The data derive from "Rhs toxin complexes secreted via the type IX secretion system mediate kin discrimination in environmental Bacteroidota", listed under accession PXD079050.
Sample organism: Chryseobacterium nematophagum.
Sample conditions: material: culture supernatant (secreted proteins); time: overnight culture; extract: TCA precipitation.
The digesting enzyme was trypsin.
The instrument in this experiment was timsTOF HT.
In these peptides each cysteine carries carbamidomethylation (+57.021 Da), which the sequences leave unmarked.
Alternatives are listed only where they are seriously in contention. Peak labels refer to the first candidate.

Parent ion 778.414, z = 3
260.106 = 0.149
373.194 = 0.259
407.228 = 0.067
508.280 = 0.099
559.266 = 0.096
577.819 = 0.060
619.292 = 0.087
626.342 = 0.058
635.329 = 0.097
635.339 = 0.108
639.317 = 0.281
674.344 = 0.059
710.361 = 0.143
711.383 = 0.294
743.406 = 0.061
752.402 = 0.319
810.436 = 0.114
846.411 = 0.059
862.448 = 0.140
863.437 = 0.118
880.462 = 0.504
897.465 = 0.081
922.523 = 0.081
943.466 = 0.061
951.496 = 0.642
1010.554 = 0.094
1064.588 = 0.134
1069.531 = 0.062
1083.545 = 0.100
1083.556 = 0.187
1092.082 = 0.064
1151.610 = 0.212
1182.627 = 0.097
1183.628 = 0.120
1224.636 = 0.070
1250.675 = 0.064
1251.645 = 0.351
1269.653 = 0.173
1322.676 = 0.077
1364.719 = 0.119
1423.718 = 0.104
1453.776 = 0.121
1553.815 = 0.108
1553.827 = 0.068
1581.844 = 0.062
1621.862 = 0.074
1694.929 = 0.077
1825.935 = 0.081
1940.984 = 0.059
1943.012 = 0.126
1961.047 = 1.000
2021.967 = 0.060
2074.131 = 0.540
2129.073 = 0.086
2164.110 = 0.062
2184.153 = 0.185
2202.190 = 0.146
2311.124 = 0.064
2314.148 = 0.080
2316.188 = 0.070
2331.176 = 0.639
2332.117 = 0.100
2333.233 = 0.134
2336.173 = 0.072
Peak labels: 260.11 is b2+ | 373.19 is b3+ | 407.23 is y3+ | 508.28 is y4+ | 635.33 is b11++ | 639.32 is y5+ | 711.38 is b6+ | 752.40 is y6+ | 862.45 is y7-H2O+ | 863.44 is y7-NH3+ | 880.46 is y7+ | 951.50 is y8+ | 1064.59 is y9+ | 1083.56 is b9+ | 1151.61 is y10+ | 1182.63 is b10+ | 1183.63 is b10+ M+1 | 1250.68 is y11+ | 1251.65 is b11-H2O+ | 1269.65 is b11+ | 1364.72 is b12-H2O+ | 1453.78 is b13+ | 1581.84 is b14+ | 1694.93 is b15+ | 1825.94 is b16+ | 1943.01 is y17-H2O+ | 1961.05 is y17+ | 2074.13 is y18+ | 2184.15 is y19-H2O+ | 2202.19 is y19+ | 2333.23 is prec+
Possible sequences: {"MQLPQIKDEVSIAQIMTYPK": 0.99}
Elemental formula: C104H173N25O31S2
Calculated mass: 2332.2171 Da
Matched intensity: 68%
Cleavages seen: 13 of 19
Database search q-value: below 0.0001
Protein: Peptidylprolyl isomerase (D1632_14250, A0A3M7L9P6)
Residues: 171-190
Organism: Chryseobacterium nematophagum
Residues the ladder does not order: P4-I6, K7-E9, Y18-K20